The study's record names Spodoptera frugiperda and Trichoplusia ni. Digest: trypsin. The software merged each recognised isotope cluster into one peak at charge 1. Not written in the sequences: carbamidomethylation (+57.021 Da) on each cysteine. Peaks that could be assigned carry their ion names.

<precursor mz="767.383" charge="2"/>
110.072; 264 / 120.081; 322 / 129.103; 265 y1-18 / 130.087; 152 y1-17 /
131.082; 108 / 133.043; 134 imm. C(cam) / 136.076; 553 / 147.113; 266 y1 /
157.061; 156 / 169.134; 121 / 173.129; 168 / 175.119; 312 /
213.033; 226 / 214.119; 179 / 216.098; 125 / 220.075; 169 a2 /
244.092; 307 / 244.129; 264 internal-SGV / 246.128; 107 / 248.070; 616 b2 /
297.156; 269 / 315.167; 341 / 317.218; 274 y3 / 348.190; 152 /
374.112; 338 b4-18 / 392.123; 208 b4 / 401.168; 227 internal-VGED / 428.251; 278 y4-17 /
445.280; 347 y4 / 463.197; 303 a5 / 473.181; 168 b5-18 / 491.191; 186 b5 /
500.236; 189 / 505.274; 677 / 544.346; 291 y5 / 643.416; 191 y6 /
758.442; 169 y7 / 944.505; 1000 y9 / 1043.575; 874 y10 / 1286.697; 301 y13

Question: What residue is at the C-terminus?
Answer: Lysine (K).

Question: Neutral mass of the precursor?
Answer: 1532.751 Da, i.e. (m/z − 1.00728) × 2.

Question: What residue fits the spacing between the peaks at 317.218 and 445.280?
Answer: The two peaks differ by 128.062; this matches glutamine (Q), residue mass 128.059.

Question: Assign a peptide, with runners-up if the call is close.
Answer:
1) SCSGVVGEDVVQGLK - 0.99

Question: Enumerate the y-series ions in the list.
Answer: y1, y3, y4, y5, y6, y7, y9, y10 and y13.

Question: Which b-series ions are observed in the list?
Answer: b2, b4 and b5.

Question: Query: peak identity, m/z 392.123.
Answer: m/z 392.123 is due to b4, that is, the first 4 residues (SCSG), charge 1+.